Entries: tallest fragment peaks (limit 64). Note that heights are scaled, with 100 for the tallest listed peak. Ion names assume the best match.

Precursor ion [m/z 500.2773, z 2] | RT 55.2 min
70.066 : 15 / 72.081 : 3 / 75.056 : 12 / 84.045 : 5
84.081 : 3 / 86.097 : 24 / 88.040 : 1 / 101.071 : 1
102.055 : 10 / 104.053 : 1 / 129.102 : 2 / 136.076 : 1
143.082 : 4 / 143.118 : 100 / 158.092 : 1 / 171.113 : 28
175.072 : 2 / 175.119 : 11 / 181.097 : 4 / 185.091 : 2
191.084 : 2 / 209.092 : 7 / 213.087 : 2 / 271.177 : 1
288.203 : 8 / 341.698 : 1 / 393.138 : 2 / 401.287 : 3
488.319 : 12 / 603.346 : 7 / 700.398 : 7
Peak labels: 70.066 Imm-P; 84.045 Imm-E-18; 86.097 Imm-L/I; 88.040 Imm-D; 102.055 Imm-E; 143.118 a2; 158.092 y1-17; 171.113 b2; 175.119 y1; 185.091 int(PD-28); 213.087 int(PD); 271.177 y2-17; 288.203 y2; 341.698 y6-18^2; 401.287 y3; 488.319 y4; 603.346 y5; 700.398 y6
First choice: GIEPDSLLR
Confidence: high
PTMs: none
Molecular formula: C43H74N12O15
Intensity explained: 84%
Backbone bonds with an ion: 7 of 8
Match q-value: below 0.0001

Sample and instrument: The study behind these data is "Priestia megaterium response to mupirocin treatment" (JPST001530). In terms of species, the sample is from Priestia megaterium NBRC 15308 = ATCC 14581. Experimental condition: strain: NBRC 15308 (ATCC 14581). Protease for the digest: trypsin. Spectra from Q Exactive.